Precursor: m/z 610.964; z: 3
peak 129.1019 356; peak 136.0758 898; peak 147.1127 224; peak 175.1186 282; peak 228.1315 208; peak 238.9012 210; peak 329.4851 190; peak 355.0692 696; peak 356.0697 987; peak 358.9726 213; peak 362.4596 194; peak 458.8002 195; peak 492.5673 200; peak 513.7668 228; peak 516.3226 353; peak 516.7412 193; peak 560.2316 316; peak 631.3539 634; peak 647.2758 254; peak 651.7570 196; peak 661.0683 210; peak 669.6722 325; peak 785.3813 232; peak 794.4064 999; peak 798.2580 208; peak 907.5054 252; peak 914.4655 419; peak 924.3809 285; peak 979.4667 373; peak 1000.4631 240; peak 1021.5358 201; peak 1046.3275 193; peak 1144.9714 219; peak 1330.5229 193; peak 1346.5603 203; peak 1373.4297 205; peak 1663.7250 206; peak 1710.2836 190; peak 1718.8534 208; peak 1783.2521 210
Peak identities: y1 +R 175.1186; y4 +VNK 516.3226; y5 +D 631.3539; y6 +Y 794.4064; y7 +I 907.5054; y8 +N 1021.5358; b6 647.2758; b8 +YN 924.3809; Imm-Y 136.0758
Sequences that fit:
- HSYTASYNIYDVNKR, almost certain, 99%
Modified residues: none; Cleavages seen: 7 of 14; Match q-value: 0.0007; Protein: Dipeptidyl peptidase 4 (Dpp4, P28843); Residues: 120-134; Protein's organism: Mus musculus; Order taken from the database: H1-S6, V12-K14

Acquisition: Sample from Mus musculus. Recorded for this sample: strain: CD-1 IGS. Protein digestion was performed with trypsin. Instrument | Orbitrap Fusion.